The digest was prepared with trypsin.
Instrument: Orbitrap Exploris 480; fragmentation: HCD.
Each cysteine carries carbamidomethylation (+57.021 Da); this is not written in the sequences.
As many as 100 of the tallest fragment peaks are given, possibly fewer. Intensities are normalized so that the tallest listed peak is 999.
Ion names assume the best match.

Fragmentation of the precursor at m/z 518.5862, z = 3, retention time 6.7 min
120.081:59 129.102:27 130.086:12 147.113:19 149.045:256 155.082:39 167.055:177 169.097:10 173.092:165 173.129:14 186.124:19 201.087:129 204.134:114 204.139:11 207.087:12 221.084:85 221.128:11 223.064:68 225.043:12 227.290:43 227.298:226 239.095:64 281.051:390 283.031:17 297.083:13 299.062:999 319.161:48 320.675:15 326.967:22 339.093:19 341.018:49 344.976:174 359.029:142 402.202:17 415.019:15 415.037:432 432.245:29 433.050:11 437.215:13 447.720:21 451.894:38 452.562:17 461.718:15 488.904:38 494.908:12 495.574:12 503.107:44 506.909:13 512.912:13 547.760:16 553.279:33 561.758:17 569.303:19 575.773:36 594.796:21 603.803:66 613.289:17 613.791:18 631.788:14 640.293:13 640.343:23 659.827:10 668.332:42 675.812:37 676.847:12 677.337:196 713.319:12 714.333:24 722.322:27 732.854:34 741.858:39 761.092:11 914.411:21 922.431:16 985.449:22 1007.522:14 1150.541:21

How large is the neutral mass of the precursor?
1552.737 Da, found by subtracting 1.00728 from the m/z and multiplying the difference by 3.

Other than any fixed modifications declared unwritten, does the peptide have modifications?
Yes (deamidation on N12).

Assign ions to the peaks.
[(120.081, "Imm-F"), (129.102, "y1-H2O"), (130.086, "y1-NH3"), (147.113, "y1"), (173.092, "a2"), (186.124, "y2-H2O"), (201.087, "b2"), (204.134, "y2"), (319.161, "y3"), (320.675, "y6++"), (432.245, "y4"), (437.215, "int DAHL"), (451.894, "y12+++"), (494.908, "y13+++"), (512.912, "prec-NH3+++"), (553.279, "y10++"), (561.758, "b10++"), (569.303, "y5"), (594.796, "y11-H2O++"), (603.803, "y11++"), (640.343, "y6"), (668.332, "y12-H2O++"), (675.812, "b12++"), (677.337, "y12++"), (732.854, "y13-H2O++"), (741.858, "y13++"), (914.411, "b8"), (985.449, "b9")]

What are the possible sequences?
AEFTGRHDAHLN[Deamidated]GK
Certainty: very strong, 99%